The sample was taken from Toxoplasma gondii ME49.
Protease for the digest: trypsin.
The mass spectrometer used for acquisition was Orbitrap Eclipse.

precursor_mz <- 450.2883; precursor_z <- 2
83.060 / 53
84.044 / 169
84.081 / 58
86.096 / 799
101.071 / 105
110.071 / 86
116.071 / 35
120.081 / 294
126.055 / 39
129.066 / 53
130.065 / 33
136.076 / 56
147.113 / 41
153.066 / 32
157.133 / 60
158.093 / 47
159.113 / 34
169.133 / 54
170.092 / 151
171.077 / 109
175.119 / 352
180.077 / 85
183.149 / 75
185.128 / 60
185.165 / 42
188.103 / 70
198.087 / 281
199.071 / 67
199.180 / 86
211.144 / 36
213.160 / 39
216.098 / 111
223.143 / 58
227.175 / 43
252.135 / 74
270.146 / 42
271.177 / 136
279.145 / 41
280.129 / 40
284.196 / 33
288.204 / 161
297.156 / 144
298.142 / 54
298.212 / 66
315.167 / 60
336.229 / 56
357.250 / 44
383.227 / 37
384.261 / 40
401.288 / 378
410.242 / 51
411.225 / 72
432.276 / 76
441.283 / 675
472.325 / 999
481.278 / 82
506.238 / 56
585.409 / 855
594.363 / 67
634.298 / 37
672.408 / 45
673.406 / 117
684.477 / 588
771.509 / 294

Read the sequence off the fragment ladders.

In neutral form, the 2+ precursor at m/z 450.2883 has a mass of 898.562 Da.

We read the y series from the C-terminus, starting from water plus a proton (19.018):
y1 175.119: +156.101 = R
y2 288.204: +113.085 = L/I
y3 401.288: +113.084 = L/I
y4 472.325: +71.037 = A
y5 585.409: +113.084 = L/I
y6 684.477: +99.068 = V
y7 771.509: +87.032 = S
End of the y ladder to MH+: 128.06 = Q

Series: b; read from: N-terminus; start: a proton (1.007):
b2 216.098: +215.091 = maybe N + T, or Q + S; order not shown
b3 315.167: +99.069 = V

The assignment is QSVLALLR, and calculation gives its mass as 898.560 Da. These steps cannot tell L from I.

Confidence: 99%
Assignments: 84.044 immonium Q-NH3, 86.096 immonium L/I, 101.071 a1, 157.133 internal LA-CO, 158.093 y1-NH3, 175.119 y1, 185.128 internal LA, 185.165 internal VL-CO, 188.103 a2, 198.087 b2-H2O, 199.071 b2-NH3, 199.180 internal LL-CO, 213.160 internal VL, 216.098 b2, 227.175 internal LL, 271.177 y2-NH3, 284.196 internal VLA, 288.204 y2, 297.156 b3-H2O, 298.142 b3-NH3, 298.212 internal LAL, 315.167 b3, 384.261 y3-NH3, 401.288 y3, 410.242 b4-H2O, 411.225 b4-NH3, 441.283 precursor-H2O++, 472.325 y4, 481.278 b5-H2O, 585.409 y5, 594.363 b6-H2O, 684.477 y6, 771.509 y7